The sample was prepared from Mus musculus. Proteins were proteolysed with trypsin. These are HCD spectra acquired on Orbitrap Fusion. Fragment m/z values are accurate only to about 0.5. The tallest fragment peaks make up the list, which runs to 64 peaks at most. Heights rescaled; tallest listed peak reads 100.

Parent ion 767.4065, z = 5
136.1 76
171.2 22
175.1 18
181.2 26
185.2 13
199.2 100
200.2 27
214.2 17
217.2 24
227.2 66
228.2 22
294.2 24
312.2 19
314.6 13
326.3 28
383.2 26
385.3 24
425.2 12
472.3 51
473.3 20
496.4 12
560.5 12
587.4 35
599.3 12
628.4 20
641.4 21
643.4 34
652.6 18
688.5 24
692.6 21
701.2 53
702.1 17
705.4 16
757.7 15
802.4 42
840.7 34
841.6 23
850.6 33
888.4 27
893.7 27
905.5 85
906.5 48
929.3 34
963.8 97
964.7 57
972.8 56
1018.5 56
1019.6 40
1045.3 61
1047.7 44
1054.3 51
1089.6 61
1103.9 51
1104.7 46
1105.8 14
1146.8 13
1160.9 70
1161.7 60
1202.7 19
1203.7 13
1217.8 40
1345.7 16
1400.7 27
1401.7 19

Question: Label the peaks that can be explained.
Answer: 175.1: y1, 385.3: y3, 472.3: y4, 587.4: y5, 294.2: y5++, 688.5: y6, 802.4: y7, 905.5: y8, 1018.5: y9, 1089.6: y10, 1202.7: y11, 652.6: y12++, 1400.7: y13, 701.2: y13++, 757.7: y14++, 227.2: b2, 326.3: b3, 425.2: b4, 641.4: b6, 1345.7: b12, 893.7: b16++, 929.3: b17++, 972.8: b18++, 1054.3: b19++, 1103.9: b20++, 1160.9: b21++, 888.4: y8-NH3, 963.8: b18-H2O++, 1045.3: b19-H2O++, 199.2: a2, 136.1: imm Y, 473.3: y4 M+1, 906.5: y8 M+1, 1019.6: y9 M+1, 1203.7: y11 M+1, 1401.7: y13 M+1

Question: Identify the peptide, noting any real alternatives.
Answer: LLVVTDPRADHQPLTEASYVNLPTIALCNTDSPLR [99%]

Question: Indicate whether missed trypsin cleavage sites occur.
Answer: 1, located after R8.

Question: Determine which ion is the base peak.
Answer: m/z 199.2 is labelled a2, which refers to the first 2 residues (LL), charge 1+, minus CO.

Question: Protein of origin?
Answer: Small ribosomal subunit protein uS2 (Rpsa, P14206), residues 121 to 155.